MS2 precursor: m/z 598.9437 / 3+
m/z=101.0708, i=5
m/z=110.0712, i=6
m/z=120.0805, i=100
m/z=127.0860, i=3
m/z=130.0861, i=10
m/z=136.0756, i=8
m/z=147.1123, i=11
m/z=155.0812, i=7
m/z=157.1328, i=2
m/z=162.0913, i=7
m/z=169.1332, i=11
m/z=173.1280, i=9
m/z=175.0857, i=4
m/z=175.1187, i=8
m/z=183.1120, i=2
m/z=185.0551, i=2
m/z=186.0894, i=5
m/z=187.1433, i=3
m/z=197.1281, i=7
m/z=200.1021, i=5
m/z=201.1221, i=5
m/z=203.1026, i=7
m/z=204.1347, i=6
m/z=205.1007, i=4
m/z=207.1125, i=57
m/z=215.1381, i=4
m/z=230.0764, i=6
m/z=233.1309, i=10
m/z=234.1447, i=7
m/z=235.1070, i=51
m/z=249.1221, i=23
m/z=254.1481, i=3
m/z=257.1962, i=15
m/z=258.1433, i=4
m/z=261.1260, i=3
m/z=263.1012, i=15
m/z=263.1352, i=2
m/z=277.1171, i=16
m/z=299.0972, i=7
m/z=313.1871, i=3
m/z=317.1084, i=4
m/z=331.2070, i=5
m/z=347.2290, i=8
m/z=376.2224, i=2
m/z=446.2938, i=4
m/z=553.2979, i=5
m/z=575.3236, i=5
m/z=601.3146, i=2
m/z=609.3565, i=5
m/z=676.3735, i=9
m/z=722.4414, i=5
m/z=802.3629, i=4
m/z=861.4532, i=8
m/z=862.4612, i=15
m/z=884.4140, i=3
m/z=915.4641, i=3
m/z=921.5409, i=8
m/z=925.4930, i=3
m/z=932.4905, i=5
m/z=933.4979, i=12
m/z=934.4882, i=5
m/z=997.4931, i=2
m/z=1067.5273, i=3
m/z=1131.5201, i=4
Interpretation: SFDNSLSELHM[+15.9949]ELEK (good)
Modified residues: oxidation on M11; Formula: C76H119N19O29S; Theoretical neutral mass: 1793.8142 Da; Protein: Ferredoxin (HMPREF9195_00254, A0AA87NU58); Measured neutral mass: 1793.809 Da
Fragment matches:
110.0712	imm(H)
120.0805	imm(F)
130.0861	y1-NH3
147.1123	y1
173.1280	SL-CO internal
183.1120	SL-H2O internal
201.1221	SL internal
207.1125	a2
230.0764	DN internal
235.1070	b2
258.1433	y2-H2O
263.1012	FD internal
299.0972	DNS-H2O internal
317.1084	DNS internal
601.3146	y5-CH4SO
802.3629	y6
915.4641	y7
1067.5273	y9-CH4SO
1131.5201	y9
Likely co-fragmented peptide: FEAQIYVLSK, 2+, precursor 599.33. Ions: y2 234.1447, b2 277.1171, y3 347.2290, y4 446.2938, y5 609.3565, y6 722.4414, y8 921.5409

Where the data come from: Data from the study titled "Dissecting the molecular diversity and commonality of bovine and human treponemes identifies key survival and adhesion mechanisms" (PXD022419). Recorded for this sample: material: cell pellet. The proteins had been digested by trypsin. The instrument in this experiment was Q Exactive.